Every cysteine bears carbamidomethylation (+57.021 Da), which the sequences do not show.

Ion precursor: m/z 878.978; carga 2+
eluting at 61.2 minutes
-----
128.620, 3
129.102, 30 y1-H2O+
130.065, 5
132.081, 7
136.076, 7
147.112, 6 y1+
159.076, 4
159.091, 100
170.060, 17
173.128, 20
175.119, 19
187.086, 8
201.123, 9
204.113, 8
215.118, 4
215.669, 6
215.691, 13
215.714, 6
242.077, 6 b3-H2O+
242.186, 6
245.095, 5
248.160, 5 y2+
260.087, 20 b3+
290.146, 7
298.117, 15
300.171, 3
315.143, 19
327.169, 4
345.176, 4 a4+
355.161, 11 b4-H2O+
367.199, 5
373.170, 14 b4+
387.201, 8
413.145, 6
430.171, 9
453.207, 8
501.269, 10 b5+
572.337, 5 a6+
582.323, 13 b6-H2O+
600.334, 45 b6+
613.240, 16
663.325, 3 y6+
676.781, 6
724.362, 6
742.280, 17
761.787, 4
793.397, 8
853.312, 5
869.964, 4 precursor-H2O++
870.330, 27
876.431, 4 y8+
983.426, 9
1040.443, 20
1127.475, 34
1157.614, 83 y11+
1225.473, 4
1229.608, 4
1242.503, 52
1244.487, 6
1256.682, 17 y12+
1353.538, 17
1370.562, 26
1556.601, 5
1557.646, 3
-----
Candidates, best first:
* DGSLKVPAINVNDSVTK - 99%
Modifications: none | Chemical formula: C75H129N21O27 | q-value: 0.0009 | Neutral mass: 1755.941 Da | Residues whose order the peaks leave open: D1-S3, P7-I9, N10-V11, N12-V15

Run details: Digestion was done with trypsin. The spectra come from Q Exactive HF-X, and fragmentation was by HCD.